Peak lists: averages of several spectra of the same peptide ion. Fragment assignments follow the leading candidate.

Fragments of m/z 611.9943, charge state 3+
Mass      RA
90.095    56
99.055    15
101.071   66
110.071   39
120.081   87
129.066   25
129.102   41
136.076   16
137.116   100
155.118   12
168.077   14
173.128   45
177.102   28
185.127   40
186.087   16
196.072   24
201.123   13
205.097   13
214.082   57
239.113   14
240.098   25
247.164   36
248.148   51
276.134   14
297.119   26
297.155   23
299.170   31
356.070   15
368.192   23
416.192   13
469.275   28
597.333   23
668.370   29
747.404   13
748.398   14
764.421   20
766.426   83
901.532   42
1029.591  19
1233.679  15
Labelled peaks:
y1	185.13
y2	299.17
y4	469.28
y5	597.33
y6	668.37
y8	901.53
y9	1029.59
y11	1233.68
y7-NH3	748.40
b3-H2O	214.08
int. PAQ	297.16
int. PAQA	368.19
immonium Q	101.07
immonium F	120.08
Rank 1: GSSLQQGFQK[Label:13C(6)15N(2)]PAQAVNR[Label:13C(6)15N(4)]
Match confidence: very high, 99%
Not ruled out: none
Formula: C65[13C]12H126N20[15N]6O25
Monoisotopic mass: 1832.9612 Da
Share of listed intensity explained: 39%
From protein: Translation initiation factor IF-2 (infB, P0A705)
Residues: 292-308
Organism: Escherichia coli
Order not fixed by the main ion series: G1-Q6, G7-F8, K10-P11, A14-V15

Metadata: The material is from Escherichia coli. Fragment ions were generated by HCD.